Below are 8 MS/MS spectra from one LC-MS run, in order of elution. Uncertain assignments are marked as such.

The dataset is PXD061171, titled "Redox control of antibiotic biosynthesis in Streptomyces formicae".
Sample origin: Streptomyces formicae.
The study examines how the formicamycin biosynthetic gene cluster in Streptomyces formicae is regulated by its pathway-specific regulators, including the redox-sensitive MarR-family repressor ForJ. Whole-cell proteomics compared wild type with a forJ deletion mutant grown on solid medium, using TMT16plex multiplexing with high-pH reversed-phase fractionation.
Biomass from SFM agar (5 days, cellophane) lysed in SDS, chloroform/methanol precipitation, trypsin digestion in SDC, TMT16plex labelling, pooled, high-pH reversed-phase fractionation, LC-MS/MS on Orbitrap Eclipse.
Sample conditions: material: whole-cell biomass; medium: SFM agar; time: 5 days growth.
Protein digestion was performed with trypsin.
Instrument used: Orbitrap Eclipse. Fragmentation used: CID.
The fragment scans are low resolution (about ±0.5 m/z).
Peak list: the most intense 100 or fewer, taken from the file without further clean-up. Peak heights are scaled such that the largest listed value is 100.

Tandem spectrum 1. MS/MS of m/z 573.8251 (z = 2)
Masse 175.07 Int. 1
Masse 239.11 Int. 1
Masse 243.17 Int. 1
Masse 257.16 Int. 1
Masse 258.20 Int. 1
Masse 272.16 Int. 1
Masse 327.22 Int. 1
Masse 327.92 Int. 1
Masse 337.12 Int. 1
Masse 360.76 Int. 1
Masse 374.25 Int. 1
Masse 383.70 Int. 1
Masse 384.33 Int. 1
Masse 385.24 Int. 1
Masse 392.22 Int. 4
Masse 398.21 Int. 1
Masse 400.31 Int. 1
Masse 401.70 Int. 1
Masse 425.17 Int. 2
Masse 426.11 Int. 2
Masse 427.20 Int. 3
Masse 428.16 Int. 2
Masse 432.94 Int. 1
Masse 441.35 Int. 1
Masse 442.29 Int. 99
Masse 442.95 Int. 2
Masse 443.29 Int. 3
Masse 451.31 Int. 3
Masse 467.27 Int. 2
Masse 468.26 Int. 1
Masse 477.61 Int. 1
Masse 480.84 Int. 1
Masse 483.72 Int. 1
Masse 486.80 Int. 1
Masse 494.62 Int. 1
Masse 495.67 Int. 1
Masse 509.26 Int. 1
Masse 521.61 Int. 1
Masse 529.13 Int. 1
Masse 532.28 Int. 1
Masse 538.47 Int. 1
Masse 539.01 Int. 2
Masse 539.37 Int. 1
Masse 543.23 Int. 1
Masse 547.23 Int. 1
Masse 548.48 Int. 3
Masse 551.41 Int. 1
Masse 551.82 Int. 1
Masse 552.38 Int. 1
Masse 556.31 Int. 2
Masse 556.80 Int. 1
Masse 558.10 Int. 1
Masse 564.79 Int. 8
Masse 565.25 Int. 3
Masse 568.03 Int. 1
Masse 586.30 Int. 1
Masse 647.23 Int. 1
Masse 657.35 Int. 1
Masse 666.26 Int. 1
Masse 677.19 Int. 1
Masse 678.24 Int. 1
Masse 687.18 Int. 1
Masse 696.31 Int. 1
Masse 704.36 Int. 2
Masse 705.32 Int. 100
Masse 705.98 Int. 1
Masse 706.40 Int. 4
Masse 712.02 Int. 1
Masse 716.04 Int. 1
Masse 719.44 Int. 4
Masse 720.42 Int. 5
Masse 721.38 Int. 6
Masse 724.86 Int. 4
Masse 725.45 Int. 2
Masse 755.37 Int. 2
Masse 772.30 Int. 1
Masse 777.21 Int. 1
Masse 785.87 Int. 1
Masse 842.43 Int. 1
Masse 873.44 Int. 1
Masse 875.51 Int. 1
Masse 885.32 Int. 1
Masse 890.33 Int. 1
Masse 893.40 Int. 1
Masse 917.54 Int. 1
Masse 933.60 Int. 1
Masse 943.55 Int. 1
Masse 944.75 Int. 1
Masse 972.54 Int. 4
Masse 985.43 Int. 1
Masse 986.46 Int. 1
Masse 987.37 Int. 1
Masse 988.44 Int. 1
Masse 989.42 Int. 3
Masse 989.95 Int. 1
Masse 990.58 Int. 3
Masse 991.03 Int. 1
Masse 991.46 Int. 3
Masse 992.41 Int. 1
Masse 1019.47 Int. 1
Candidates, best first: {"(tmtpro)-SPTDPAVR": "30%", "another sequence or form": "70%"}
Peak assignments: y4 = 442.29, y7 = 755.37, b1 = 392.22, b4 = 705.32, b7 = 972.54, p-H2O 2+ = 564.79

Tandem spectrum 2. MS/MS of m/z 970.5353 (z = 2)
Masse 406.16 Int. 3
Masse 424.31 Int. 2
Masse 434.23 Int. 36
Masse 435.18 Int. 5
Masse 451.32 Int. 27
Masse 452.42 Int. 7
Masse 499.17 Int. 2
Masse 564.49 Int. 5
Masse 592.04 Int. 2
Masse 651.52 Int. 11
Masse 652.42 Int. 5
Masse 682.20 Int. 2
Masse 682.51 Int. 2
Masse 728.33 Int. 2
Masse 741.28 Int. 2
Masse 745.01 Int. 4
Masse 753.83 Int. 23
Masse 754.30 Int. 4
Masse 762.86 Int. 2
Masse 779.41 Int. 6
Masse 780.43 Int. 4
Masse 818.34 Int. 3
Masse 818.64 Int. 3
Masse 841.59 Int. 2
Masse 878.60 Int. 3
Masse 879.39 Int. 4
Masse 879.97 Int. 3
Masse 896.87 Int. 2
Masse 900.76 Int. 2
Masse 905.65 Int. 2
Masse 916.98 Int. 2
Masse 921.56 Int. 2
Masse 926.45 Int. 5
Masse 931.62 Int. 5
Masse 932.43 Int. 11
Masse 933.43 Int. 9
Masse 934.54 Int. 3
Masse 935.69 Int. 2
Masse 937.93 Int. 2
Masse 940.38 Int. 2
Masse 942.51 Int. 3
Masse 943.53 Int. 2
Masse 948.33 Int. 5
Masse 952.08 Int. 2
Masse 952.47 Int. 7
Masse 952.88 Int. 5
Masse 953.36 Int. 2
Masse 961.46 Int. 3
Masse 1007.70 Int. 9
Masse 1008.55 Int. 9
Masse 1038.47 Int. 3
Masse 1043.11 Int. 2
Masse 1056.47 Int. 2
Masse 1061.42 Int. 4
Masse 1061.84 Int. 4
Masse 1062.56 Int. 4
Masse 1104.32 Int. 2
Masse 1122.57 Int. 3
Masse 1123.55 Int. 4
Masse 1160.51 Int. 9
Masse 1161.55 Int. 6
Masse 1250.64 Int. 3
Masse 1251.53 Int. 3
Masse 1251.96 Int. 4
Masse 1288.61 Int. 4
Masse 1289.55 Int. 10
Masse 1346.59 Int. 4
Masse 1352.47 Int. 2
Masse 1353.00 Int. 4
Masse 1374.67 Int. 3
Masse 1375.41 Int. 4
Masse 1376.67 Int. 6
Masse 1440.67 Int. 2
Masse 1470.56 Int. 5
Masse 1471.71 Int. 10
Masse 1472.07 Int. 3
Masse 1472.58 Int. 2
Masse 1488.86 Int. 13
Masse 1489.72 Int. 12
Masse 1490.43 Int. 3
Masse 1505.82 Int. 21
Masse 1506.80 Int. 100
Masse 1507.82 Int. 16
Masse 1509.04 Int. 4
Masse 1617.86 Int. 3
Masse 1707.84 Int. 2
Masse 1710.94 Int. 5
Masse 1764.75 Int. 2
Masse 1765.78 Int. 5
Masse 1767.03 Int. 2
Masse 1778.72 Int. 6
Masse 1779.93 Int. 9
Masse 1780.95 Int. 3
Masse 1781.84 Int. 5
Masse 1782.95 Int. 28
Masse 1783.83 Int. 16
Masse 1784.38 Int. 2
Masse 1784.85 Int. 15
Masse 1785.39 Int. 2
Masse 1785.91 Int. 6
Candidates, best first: no reliable match

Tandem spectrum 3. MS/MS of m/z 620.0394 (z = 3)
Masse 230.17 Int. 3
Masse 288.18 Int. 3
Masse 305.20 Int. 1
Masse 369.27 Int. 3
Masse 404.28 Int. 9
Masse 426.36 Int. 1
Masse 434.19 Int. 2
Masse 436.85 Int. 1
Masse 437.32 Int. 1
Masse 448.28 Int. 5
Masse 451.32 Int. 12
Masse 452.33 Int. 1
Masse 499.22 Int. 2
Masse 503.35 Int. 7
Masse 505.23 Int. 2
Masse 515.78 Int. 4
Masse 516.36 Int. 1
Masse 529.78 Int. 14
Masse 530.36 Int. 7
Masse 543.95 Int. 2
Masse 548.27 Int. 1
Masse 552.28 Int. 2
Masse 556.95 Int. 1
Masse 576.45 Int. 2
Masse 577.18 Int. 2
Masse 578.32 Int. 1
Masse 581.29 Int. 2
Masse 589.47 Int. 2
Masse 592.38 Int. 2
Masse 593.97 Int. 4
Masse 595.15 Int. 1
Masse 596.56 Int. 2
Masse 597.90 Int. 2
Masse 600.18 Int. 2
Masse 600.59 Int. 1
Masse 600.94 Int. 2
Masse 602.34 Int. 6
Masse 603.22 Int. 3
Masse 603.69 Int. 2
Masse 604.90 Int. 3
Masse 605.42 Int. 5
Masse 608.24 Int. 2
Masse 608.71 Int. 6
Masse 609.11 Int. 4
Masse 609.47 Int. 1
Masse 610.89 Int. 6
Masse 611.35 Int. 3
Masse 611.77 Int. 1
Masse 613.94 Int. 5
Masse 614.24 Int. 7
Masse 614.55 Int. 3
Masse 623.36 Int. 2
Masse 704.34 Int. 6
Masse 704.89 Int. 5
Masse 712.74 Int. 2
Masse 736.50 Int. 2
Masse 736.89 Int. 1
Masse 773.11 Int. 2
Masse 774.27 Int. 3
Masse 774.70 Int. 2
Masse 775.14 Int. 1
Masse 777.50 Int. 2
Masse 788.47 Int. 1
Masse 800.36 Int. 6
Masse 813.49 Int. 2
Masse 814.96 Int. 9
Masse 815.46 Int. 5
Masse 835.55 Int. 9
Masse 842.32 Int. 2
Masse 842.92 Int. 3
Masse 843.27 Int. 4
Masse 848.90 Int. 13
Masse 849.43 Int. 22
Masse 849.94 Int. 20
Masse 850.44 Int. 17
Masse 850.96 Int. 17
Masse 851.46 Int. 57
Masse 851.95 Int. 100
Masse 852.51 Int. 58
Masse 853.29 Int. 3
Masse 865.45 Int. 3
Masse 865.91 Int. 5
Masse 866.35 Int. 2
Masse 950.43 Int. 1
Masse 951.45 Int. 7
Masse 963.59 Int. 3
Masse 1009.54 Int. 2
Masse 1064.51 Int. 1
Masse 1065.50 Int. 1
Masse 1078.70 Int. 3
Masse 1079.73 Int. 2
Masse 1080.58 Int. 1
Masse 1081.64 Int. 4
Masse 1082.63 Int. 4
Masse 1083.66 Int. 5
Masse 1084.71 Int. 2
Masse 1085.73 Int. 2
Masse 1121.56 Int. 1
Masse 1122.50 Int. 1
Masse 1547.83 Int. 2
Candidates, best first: {"(tmtpro)-K(tmtpro)GTYWYK(tmtpro)": "90%"}
Peak assignments: y1 = 451.32, y3 = 800.36, y4 = 963.59, b1 2+ = 369.27, b3 2+ = 448.28, b4 2+ = 529.78, b6 2+ = 704.34, b2-NH3 = 777.50, y1 isotope = 452.33

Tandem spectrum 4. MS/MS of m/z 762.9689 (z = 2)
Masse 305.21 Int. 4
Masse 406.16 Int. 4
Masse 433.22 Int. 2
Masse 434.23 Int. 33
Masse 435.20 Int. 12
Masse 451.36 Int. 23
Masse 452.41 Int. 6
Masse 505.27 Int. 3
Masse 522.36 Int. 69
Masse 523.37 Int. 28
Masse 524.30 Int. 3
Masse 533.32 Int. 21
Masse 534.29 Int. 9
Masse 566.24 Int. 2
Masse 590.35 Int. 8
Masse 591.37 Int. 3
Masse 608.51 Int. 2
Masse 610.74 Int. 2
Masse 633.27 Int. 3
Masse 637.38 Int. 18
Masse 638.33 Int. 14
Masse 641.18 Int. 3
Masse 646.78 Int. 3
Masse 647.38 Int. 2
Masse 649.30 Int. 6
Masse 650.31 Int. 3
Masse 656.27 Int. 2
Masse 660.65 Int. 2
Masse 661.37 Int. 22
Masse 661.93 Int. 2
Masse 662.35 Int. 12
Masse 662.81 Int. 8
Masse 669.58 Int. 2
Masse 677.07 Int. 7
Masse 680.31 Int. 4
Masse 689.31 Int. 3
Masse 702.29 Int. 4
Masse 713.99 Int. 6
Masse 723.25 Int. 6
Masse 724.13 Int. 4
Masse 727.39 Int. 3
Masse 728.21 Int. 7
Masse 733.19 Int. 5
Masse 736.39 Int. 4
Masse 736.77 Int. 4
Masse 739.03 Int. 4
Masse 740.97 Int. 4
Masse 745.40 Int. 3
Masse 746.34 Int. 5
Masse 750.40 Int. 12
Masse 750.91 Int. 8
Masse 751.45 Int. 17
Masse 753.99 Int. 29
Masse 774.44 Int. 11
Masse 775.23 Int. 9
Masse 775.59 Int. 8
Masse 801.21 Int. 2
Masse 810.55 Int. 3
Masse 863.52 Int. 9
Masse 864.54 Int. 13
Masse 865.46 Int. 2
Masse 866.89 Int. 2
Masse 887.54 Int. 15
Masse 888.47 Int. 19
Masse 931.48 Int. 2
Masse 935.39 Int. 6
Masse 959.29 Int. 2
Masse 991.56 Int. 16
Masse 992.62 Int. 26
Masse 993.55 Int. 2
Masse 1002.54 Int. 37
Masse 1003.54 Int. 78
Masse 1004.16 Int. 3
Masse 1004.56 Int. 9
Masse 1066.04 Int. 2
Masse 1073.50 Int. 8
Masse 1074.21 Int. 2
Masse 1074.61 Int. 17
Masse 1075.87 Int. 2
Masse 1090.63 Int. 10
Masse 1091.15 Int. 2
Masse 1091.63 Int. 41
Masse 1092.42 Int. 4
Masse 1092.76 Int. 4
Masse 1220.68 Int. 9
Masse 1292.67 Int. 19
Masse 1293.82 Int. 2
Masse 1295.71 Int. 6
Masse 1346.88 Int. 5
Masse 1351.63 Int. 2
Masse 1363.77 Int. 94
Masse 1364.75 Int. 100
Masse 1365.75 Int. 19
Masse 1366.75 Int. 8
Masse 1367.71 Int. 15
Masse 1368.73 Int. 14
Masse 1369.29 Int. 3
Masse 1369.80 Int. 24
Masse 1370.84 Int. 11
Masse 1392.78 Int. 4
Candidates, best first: no peptide assigned

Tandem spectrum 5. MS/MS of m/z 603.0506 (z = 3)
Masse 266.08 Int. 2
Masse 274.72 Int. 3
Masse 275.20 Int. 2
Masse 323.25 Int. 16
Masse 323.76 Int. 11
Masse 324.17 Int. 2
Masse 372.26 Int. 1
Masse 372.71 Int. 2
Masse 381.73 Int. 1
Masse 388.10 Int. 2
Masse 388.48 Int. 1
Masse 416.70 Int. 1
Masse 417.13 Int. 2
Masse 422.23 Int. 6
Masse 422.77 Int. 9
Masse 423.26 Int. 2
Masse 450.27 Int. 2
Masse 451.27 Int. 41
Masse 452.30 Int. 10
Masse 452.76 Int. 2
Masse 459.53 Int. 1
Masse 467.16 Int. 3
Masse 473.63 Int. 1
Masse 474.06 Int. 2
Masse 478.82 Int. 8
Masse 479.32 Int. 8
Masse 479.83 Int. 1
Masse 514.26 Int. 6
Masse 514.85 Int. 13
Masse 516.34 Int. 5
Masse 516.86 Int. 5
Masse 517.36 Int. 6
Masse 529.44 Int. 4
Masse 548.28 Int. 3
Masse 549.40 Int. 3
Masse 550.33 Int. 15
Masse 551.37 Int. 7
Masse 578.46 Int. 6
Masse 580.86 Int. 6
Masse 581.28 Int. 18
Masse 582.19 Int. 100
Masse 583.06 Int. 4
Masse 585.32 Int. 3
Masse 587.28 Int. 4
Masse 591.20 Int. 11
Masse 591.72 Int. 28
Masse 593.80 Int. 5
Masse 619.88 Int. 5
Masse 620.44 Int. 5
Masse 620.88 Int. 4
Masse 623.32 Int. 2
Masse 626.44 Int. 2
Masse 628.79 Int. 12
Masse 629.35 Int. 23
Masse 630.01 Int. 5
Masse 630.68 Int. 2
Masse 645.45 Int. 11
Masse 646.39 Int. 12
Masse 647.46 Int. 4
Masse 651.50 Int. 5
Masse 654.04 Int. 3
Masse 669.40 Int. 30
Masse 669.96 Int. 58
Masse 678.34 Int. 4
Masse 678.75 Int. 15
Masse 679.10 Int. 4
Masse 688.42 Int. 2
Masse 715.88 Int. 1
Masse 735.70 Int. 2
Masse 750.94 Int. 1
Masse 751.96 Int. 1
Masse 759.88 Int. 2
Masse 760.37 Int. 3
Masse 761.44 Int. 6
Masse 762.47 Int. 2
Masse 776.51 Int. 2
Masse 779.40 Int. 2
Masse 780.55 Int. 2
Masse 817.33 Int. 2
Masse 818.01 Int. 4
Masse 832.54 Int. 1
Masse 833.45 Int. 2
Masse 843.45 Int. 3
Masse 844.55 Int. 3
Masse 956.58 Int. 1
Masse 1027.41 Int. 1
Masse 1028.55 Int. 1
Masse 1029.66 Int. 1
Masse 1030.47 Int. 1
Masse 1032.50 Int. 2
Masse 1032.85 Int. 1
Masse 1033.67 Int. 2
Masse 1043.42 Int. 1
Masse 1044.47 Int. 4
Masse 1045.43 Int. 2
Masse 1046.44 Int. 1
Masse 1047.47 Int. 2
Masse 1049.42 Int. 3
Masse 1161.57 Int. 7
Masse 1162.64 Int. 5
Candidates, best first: unknown

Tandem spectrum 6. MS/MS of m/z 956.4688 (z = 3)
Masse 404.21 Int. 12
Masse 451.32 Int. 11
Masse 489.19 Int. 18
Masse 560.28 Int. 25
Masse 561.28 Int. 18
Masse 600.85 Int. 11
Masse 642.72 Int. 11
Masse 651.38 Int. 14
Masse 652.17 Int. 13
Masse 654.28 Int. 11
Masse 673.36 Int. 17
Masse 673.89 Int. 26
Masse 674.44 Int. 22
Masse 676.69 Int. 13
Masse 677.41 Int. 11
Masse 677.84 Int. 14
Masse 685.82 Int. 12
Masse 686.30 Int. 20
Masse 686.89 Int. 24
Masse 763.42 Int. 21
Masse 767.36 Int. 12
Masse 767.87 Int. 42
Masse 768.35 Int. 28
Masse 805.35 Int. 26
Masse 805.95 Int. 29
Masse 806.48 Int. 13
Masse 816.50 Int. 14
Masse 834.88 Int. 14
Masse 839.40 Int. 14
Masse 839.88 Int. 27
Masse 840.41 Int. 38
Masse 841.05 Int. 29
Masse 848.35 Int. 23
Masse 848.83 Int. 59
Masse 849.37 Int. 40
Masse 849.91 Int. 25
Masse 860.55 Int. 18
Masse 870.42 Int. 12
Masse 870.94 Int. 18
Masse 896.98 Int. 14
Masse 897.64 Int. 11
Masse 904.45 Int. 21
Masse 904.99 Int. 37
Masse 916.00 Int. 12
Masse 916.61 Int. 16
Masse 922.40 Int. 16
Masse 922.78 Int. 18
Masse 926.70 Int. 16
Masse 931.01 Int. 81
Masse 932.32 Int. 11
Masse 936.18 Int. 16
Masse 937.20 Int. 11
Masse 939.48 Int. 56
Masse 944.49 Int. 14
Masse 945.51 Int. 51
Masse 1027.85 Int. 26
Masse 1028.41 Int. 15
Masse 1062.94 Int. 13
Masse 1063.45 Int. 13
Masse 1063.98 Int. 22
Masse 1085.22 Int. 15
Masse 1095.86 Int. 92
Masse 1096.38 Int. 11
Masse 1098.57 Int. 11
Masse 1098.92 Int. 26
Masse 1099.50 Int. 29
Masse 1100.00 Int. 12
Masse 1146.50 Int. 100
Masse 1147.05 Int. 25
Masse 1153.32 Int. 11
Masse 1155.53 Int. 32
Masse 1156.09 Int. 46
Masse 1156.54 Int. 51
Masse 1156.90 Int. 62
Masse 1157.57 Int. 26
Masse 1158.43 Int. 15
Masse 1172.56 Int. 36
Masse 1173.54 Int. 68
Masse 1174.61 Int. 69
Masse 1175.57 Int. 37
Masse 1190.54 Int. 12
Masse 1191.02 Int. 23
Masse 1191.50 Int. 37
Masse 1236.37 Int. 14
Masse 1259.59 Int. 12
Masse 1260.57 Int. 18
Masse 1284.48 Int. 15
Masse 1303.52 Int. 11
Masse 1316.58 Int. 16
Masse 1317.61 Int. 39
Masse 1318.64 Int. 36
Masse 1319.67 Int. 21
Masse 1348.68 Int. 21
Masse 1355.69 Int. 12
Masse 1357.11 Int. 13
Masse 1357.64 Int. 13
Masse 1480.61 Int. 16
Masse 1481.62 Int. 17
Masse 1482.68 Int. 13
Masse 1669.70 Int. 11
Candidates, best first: {"(tmtpro)-LVHGESGSETSYGSPMEAALAWQR": "90%"}
Peak assignments: y3 = 489.19, y4 = 560.28, y5 = 673.36, y8 = 944.49, y10 = 1172.56, y11 = 1259.59, y12 = 1316.58, y15 2+ = 834.88, b3 = 654.28, b5 = 840.41, b9 2+ = 600.85, b10 2+ = 651.38, b14 2+ = 848.83, b15 2+ = 896.98

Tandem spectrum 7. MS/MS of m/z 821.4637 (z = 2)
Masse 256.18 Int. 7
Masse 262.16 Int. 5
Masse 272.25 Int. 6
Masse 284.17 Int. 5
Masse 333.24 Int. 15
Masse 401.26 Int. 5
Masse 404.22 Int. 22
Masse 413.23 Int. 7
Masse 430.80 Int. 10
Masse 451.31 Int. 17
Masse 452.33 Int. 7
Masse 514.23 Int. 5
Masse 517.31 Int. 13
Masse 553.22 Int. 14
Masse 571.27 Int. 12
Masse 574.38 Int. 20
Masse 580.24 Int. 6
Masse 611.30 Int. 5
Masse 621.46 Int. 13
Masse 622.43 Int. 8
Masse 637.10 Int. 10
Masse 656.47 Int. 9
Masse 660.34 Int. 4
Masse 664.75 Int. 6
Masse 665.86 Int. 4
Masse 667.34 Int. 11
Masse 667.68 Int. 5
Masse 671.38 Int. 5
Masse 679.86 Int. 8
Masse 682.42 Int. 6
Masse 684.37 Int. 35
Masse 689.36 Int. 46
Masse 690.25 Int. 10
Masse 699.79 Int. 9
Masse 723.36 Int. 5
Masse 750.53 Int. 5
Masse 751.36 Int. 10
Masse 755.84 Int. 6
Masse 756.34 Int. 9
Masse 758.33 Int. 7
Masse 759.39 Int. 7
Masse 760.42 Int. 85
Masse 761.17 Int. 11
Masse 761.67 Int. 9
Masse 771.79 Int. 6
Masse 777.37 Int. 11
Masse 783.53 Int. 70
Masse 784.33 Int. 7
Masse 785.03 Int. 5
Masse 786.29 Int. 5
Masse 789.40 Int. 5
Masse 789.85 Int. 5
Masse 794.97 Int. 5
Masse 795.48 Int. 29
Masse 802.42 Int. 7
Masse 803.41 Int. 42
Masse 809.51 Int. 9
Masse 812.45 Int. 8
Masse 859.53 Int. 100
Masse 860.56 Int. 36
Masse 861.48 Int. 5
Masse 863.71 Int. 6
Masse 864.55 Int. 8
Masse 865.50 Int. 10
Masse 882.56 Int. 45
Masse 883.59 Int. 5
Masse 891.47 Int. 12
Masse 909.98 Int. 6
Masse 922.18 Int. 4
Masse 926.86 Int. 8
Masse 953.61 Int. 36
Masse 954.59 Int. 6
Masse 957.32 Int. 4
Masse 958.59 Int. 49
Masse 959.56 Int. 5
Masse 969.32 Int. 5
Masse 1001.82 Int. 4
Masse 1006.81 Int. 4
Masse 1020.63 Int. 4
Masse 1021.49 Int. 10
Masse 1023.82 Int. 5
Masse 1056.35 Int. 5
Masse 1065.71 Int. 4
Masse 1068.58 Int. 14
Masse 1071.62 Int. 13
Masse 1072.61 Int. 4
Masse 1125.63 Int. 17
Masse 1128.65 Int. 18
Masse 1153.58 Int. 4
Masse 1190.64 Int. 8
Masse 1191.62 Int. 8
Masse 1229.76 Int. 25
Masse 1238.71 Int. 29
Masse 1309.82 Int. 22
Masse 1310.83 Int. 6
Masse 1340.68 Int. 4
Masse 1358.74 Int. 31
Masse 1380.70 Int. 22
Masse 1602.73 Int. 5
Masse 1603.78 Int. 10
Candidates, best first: unidentified

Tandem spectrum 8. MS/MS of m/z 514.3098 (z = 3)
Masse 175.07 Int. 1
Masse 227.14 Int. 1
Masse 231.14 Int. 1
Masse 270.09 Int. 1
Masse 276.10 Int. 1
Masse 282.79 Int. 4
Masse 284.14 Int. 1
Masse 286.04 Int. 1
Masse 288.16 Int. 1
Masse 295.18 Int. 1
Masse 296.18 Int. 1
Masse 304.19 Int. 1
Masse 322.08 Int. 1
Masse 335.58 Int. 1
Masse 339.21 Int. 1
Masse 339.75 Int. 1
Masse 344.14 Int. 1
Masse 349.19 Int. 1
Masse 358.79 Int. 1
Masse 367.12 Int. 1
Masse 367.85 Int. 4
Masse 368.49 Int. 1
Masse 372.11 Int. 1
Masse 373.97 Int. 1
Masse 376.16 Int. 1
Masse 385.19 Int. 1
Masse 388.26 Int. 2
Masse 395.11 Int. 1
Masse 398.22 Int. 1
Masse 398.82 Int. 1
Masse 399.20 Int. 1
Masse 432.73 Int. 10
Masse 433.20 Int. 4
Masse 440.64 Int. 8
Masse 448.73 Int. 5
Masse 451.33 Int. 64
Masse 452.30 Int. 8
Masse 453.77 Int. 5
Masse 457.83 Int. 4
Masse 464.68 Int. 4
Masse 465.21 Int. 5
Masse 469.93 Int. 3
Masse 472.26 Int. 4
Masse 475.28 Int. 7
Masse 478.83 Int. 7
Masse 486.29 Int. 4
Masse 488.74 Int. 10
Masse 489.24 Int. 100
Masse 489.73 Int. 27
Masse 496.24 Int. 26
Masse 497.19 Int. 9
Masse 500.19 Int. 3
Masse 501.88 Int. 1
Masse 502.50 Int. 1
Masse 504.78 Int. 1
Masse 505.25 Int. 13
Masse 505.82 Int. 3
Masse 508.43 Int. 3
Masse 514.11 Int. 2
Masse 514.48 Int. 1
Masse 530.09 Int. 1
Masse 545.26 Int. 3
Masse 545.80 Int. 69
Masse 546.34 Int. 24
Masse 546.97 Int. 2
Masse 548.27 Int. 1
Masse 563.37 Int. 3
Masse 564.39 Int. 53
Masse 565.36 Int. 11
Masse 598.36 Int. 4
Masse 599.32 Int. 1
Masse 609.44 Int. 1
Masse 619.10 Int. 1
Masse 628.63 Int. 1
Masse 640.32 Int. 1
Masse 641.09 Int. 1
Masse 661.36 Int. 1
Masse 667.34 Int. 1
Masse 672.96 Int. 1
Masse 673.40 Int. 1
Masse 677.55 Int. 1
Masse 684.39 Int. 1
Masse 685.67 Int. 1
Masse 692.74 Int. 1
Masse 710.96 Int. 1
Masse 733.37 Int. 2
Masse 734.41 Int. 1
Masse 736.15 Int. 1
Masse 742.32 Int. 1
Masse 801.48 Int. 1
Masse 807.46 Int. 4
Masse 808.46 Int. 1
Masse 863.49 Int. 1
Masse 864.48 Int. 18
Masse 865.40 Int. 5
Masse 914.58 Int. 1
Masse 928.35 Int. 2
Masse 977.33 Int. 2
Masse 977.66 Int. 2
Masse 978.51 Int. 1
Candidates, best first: unassigned